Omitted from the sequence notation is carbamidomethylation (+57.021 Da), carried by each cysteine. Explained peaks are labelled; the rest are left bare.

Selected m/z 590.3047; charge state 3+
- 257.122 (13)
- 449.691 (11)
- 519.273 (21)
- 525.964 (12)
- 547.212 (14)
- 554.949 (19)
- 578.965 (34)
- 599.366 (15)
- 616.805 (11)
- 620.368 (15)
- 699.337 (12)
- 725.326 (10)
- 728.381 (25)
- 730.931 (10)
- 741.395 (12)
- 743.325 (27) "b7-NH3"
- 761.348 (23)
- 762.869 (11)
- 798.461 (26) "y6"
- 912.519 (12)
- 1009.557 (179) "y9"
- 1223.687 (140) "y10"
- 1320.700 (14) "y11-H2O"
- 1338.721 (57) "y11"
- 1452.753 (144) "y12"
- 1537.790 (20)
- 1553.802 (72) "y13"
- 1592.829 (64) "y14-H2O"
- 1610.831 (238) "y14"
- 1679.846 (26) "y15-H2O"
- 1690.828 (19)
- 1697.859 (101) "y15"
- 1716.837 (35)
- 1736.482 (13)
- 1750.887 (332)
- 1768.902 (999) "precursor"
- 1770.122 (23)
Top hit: ASGTNDK[hydroxyisobutyryl]PGGPHYILR
Confidence: 0.90
Could also be: none
PTMs: hydroxyisobutyrylation on K7 | Formula: C77H121N23O25 | Monoisotopic mass: 1767.8904 Da | Backbone bonds with an ion: 8 of 15 | Protein: Delta-1-pyrroline-5-carboxylate dehydrogenase, mitochondrial (Aldh4a1, Q8CHT0) | Protein positions: 524-539 | Order not shown by the fragments: P8-G10, P11-R16

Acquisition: Origin (species): Mus musculus. The sample: material: kidney. The protease used was trypsin. Note that the instrument was timsTOF Pro. Note that fragments of known charge are reported as if singly charged.